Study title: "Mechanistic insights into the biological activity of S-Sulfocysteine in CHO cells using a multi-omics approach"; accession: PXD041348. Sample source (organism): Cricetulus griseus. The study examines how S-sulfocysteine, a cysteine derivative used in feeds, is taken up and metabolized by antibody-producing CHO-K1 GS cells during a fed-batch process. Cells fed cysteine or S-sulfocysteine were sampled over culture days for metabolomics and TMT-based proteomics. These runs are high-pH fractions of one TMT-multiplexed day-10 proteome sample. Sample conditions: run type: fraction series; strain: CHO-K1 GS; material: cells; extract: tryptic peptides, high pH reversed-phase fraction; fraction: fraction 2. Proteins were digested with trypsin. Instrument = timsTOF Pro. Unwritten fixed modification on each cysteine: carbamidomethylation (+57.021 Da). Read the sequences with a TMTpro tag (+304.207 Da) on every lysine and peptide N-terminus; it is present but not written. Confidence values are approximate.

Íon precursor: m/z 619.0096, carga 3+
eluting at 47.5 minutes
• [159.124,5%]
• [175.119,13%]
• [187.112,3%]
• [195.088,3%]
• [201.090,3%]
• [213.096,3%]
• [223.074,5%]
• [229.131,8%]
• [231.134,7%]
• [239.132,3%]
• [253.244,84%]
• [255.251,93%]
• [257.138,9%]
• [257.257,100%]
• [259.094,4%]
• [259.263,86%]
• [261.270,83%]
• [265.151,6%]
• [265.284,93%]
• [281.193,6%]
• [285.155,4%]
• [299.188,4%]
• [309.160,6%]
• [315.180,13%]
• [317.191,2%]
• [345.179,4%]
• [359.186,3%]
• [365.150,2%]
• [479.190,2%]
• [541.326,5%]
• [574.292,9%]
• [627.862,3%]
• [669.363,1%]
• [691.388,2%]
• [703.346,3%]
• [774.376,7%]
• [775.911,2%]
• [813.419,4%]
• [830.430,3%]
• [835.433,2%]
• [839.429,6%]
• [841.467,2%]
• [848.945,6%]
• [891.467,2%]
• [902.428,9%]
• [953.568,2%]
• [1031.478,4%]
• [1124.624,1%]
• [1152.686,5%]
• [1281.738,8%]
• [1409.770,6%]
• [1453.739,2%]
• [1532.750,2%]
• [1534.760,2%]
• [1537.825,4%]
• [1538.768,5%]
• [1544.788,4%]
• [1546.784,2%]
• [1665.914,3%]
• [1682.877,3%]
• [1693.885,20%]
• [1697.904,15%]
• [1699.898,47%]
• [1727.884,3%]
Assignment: SKEQAEQEAAR
Conf.: good, 90%
Formula: C65[13C]14H133N19[15N]4O27
Calculated monoisotopic mass: 1854.0092 Da
Mass error: -1.2 ppm
Matched intensity: 9%
Backbone bonds with an ion: 8 of 10
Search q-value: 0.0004
Measured neutral mass: 1854.007 Da
Assignments: 175.119 y1+ +R; 317.191 y3+ +AA; 574.292 y5+ +QE; 703.346 y6+ +E; 774.376 y7+ +A; 902.428 y8+ +Q; 1031.478 y9+ +E; 541.326 b4++; 1152.686 b5+ +A; 1281.738 b6+ +E; 1409.770 b7+ +Q; 229.131 y2-NH3+